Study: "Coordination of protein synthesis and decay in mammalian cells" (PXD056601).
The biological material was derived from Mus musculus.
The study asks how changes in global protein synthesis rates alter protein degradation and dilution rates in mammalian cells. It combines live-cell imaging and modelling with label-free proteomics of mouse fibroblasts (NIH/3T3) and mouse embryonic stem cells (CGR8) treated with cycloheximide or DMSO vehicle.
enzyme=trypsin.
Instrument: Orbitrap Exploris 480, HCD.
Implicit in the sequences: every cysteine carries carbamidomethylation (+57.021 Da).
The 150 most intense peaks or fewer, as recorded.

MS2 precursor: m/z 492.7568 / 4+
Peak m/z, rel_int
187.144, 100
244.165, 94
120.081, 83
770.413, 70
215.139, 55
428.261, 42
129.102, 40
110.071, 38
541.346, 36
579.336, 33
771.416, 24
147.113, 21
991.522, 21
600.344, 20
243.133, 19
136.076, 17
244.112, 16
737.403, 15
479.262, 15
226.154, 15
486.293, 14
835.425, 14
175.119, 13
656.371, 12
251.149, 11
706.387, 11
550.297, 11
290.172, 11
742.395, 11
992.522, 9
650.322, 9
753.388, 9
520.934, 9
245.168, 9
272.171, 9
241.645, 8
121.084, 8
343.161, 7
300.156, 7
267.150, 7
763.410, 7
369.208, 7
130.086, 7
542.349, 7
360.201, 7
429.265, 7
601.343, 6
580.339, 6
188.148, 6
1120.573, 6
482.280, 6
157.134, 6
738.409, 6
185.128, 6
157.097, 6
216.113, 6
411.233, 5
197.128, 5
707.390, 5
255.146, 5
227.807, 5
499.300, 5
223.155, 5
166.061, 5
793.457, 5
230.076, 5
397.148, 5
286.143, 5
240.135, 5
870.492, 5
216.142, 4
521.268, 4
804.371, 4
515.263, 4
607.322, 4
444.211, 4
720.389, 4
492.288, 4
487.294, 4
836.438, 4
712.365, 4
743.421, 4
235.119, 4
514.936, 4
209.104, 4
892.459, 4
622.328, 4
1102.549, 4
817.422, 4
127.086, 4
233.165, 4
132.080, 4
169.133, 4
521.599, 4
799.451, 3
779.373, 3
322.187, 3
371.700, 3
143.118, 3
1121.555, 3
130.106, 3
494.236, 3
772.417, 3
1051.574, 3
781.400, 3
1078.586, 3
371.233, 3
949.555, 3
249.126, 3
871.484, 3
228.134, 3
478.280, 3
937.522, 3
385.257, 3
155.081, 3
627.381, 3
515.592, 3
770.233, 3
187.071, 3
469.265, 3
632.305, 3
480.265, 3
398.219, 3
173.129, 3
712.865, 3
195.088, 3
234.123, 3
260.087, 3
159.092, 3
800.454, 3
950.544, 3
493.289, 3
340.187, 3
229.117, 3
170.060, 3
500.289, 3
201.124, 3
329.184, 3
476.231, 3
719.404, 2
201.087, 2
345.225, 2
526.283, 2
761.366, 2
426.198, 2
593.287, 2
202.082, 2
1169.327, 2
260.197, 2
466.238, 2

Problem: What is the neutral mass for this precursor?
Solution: Neutral mass = 4 × (m/z − 1.00728) = 1966.998 Da.

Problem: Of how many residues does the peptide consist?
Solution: Number of residues: 17.

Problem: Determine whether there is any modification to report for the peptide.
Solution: Nope.

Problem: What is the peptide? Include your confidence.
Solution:
1. FFLHGSDLNSLHTNLPR (99%)

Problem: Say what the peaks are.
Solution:
110.071,imm(H)
120.081,imm(F)
121.084,imm(F) 13C
175.119,y1
255.146,y2-NH3
260.087,int(GSD)
267.150,a2
272.171,y2
329.184,int(TNL)
343.161,int(DLN)
360.201,y6-H2O²⁺
369.208,y6²⁺
385.257,y3
397.148,int(HGSD)
398.219,int(FLH)
466.238,int(LHTN)
469.265,y8²⁺
482.280,y4-NH3
499.300,y4
520.934,y14³⁺
521.268,y14³⁺ 13C
521.599,y14³⁺ 13C2
526.283,y9²⁺
600.344,y5
601.343,y5 13C
712.365,y13²⁺
712.865,y13²⁺ 13C
719.404,y6-H2O
720.389,y6-NH3
737.403,y6
738.409,y6 13C
804.371,b7
937.522,y8
1051.574,y9
Likely interfering peptide: LEGVEGVAHIIDPK, 3+, precursor 492.94. Ions: y1 147.113, b2 243.133, y2 244.165, b3 300.156, y7 793.457, b9 892.459, y10 1078.586